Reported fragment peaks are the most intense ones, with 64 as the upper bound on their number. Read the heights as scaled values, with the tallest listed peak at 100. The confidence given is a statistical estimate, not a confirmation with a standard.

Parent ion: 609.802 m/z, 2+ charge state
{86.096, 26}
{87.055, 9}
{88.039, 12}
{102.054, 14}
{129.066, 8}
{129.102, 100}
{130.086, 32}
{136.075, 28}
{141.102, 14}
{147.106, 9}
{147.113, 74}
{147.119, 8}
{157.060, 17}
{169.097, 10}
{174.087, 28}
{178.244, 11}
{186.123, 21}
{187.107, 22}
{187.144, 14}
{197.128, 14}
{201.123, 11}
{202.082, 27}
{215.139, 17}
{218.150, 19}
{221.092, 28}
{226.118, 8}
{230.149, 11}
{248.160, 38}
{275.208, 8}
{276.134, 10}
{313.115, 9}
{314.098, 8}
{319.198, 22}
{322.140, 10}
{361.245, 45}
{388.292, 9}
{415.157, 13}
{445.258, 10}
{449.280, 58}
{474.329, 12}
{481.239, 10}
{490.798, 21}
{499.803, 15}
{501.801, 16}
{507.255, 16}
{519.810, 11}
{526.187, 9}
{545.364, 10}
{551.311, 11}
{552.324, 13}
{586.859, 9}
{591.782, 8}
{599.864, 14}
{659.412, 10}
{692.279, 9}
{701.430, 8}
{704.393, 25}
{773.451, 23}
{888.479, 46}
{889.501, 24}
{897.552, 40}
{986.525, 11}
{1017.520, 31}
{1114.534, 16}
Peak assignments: 147.113 (y1 +K), 248.160 (y2 +T), 361.245 (y3 +L), 474.329 (y4 +I), 545.364 (y5 +A), 659.412 (y6 +N), 773.451 (y7 +N), 888.479 (y8 +D), 1017.520 (y9 +E), 202.082 (b2 +NS), 129.102 (y1-H2O), 130.086 (y1-NH3), 230.149 (y2-H2O), 313.115 (b3-H2O), 314.098 (b3-NH3), 87.055 (a1), 174.087 (a2), 415.157 (int DNNA), 86.096 (imm(L/I)), 88.039 (imm(D)), 102.054 (imm(E))
Suggested sequence: NSEDNNAILTK [0.99]
Modified residues: none | Calculated mass: 1217.5888 Da | Explained intensity: 46% | Cleavages seen: 9 of 10 | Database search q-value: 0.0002 | Measured neutral mass: 1217.589 Da | Order not fixed by the main ion series: N1-S2

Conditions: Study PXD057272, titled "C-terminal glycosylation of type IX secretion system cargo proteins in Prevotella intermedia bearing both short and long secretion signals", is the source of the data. Sample from Prevotella intermedia ATCC 25611 = DSM 20706. Sample conditions: strain: ATCC 25611; medium: brain-heart infusion and tryptic soy broth with hemin, vitamin K and cysteine; time: 24 h growth. The protease used was trypsin. Data acquired on Orbitrap Fusion Lumos.